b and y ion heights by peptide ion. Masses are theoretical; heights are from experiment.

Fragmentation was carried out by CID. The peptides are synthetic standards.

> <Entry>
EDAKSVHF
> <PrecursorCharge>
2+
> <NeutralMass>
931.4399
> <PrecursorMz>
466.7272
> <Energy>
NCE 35
- 384.1878 (999) b7++
- 344.6925 (899) y6++
- 402.2136 (400) y3
- 444.2089 (400) b4
- 489.2456 (300) y4
- 166.0863 (200) y1
- 303.1452 (200) y2
- 688.3777 (200) y6
- 617.3406 (100) y5
- 767.3682 (100) b7
END

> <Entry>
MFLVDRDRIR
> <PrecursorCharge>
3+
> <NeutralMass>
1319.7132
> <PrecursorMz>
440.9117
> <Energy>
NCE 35
- 358.2197 (999) y5++
- 595.3436 (945) y9++
- 521.8094 (702) y8++
- 222.6557 (364) y3++
- 279.1162 (297) b2
- 517.2660 (230) b8++
- 491.2686 (189) b4
- 573.8080 (175) b9++
- 392.2002 (162) b3
- 465.2674 (135) y7++
- 877.4236 (135) b7
- 280.1692 (122) y4++
- 606.2956 (122) b5
- 175.1190 (108) y1
- 288.2030 (81) y2
- 444.3041 (81) y3
- 559.3311 (67) y4
- 415.7332 (54) y6++
END

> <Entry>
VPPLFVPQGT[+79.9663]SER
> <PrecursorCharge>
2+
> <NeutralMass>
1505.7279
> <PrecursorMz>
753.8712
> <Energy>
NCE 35
- 704.3370 (999) y12++
- 653.4021 (310) b6
- 854.3404 (270) y7
- 655.8107 (240) y11++
- 554.3337 (220) b5
- 1310.6140 (110) y11
- 607.2843 (100) y10++
- 953.4088 (80) y8
- 1100.4772 (60) y9
- 407.2653 (40) b4
- 391.1936 (30) y3
- 477.2080 (30) y8++
- 629.2291 (30) y5
- 1213.5613 (30) y10
- 294.1812 (20) b3
- 379.1475 (20) y6++
- 550.7422 (20) y9++
- 878.5134 (20) b8
- 572.2076 (10) y4
- 757.2876 (10) y6
- 1332.6235 (10) b12
END

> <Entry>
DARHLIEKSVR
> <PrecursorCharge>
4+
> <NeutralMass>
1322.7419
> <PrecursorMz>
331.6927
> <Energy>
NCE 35
- 361.2194 (999) y3
- 482.2722 (940) b8++
- 366.2242 (911) y6++
- 422.7662 (852) y7++
- 172.0899 (823) b3++
- 240.6193 (676) b4++
- 274.1874 (676) y2
- 418.2247 (646) b7++
- 175.1190 (588) y1
- 480.2314 (470) b4
- 282.1799 (411) y7+++
- 309.6821 (411) y5++
- 297.1613 (382) b5++
- 181.1133 (323) y3++
- 353.7034 (294) b6++
- 379.8999 (235) y9+++
- 593.3154 (235) b5
- 343.1725 (206) b3
- 350.8612 (176) b9+++
- 245.1608 (147) y4++
- 321.8505 (147) b8+++
- 489.3144 (147) y4
- 383.8840 (118) b10+++
- 618.3569 (118) y5
- 706.3995 (118) b6
- 187.0713 (88) b2
- 403.5789 (59) y10+++
- 491.2956 (59) y8++
- 835.4421 (59) b7
- 279.1522 (29) b7+++
END

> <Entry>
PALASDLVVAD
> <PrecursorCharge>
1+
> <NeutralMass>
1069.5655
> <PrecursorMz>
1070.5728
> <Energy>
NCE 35
- 866.4982 (999) b9
- 767.4298 (739) b8
- 937.5353 (649) b10
- 668.3614 (210) b7
- 555.2773 (160) b6
- 353.2183 (40) b4
- 440.2504 (40) b5
- 718.3618 (10) y7
- 902.4829 (10) y9
END

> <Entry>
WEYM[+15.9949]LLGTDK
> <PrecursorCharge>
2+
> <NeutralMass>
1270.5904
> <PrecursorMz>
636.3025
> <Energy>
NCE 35
- 956.4758 (999) y8
- 316.1292 (259) b2
- 420.2089 (259) y4
- 852.3961 (160) b6
- 793.4124 (148) y7
- 1085.5183 (111) y9
- 479.1925 (99) b3
- 533.2930 (99) y5
- 646.3770 (74) y6
- 739.3120 (62) b5
- 626.2279 (49) b4
- 262.1397 (37) y2
- 363.1874 (37) y3
- 909.4175 (25) b7
- 1010.4652 (25) b8
- 1125.4921 (25) b9
END

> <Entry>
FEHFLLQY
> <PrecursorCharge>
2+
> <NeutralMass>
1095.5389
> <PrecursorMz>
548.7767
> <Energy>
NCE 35
- 915.4723 (999) b7
- 458.2398 (949) b7++
- 787.4138 (579) b6
- 182.0812 (310) y1
- 674.3297 (240) b5
- 310.1397 (180) y2
- 423.2238 (120) y3
- 277.1183 (50) b2
- 394.2105 (50) b6++
- 414.1772 (40) b3
- 683.3763 (30) y5
- 820.4352 (30) y6
- 410.7213 (20) y6++
- 475.2425 (20) y7++
- 536.3079 (20) y4
- 561.2456 (20) b4
END

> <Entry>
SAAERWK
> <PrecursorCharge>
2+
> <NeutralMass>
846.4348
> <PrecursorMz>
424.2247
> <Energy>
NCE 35
- 345.1901 (999) y5++
- 689.3729 (829) y5
- 380.7086 (400) y6++
- 489.2932 (300) y3
- 618.3358 (300) y4
- 159.0764 (240) b2
- 701.3365 (210) b6
- 515.2573 (130) b5
- 359.1561 (90) b4
- 230.1135 (80) b3
- 147.1128 (70) y1
- 333.1921 (70) y2
- 309.6715 (20) y4++
- 351.1719 (20) b6++
- 760.4100 (20) y6
END

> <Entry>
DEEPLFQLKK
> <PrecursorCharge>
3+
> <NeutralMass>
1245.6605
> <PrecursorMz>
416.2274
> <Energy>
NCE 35
- 437.2815 (999) y7++
- 501.8028 (559) y8++
- 245.0768 (280) b2
- 374.1194 (80) b3
- 566.3240 (70) y9++
- 516.3504 (40) y4
- 332.2130 (30) y5++
- 388.2918 (30) y3
- 388.7551 (20) y6++
- 663.4188 (20) y5
- 147.1128 (10) y1
- 584.2562 (10) b5
END

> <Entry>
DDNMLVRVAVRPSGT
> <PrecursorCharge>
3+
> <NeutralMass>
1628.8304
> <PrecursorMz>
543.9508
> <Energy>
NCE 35
- 616.3413 (999) y6
- 700.3956 (989) y13++
- 577.8538 (759) y11++
- 507.7555 (699) b9++
- 472.2369 (639) b8++
- 521.3118 (460) y10++
- 471.7776 (450) y9++
- 635.3403 (360) b11++
- 687.3784 (320) y7
- 517.2729 (300) y5
- 643.3741 (300) y12++
- 422.7027 (290) b7++
- 755.8934 (230) b14++
- 361.1718 (220) y4
- 688.2971 (210) b6
- 476.1446 (170) b4
- 589.2286 (140) b5
- 345.1041 (130) b3
- 786.4468 (120) y8
- 231.0612 (110) b2
- 557.2897 (110) b10++
- 727.3826 (80) b13++
- 844.3982 (80) b7
- 344.1928 (40) y7++
- 943.4666 (40) b8
- 308.6743 (30) y6++
- 393.7271 (30) y8++
- 757.9090 (30) y14++
- 1014.5037 (30) b9
END

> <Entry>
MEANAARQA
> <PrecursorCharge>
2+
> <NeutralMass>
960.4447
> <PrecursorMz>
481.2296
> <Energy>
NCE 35
- 701.3689 (999) y7
- 436.7058 (729) b8++
- 445.2518 (589) y4
- 261.0904 (500) b2
- 630.3318 (380) y6
- 446.1704 (250) b4
- 516.2889 (240) y5
- 517.2075 (210) b5
- 332.1275 (200) b3
- 374.2146 (200) y3
- 744.3458 (180) b7
- 351.1881 (60) y7++
- 218.1135 (50) y2
- 588.2446 (50) b6
- 830.4115 (50) y8
- 415.7094 (40) y8++
- 372.6765 (30) b7++
- 315.6695 (20) y6++
END

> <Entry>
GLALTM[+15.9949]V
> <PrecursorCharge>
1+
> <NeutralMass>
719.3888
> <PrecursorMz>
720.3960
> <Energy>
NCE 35
- 603.3171 (999) b6
- 366.1693 (838) y3
- 456.2816 (569) b5
- 550.2905 (537) y5
- 479.2534 (494) y4
- 265.1216 (183) y2
- 355.2340 (43) b4
- 242.1499 (21) b3
END

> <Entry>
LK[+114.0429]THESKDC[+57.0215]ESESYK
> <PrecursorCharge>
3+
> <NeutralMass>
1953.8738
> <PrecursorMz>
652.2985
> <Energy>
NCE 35
- 800.3332 (999) y13++
- 723.3784 (320) b5
- 616.7586 (270) y10++
- 749.8094 (240) y12++
- 527.2698 (160) b8++
- 1017.3830 (160) y8
- 613.2828 (150) y5
- 823.3597 (150) b13++
- 902.3560 (150) y7
- 779.8438 (130) b12++
- 397.2082 (110) y3
- 742.3254 (110) y6
- 451.6816 (80) y7++
- 469.7563 (80) b7++
- 594.3358 (80) b4
- 715.3224 (80) b11++
- 904.8914 (80) b14++
- 681.2799 (70) y11++
- 671.8065 (60) b10++
- 356.2292 (50) b2
- 509.1951 (30) y8++
- 1232.5100 (30) y10
- 1361.5526 (30) y11
- 199.1077 (20) y3++
- 310.1761 (20) y2
- 405.7089 (20) b6++
- 457.2769 (20) b3
- 938.5054 (20) b7
- 297.6715 (10) b4++
- 362.1928 (10) b5++
- 371.6663 (10) y6++
END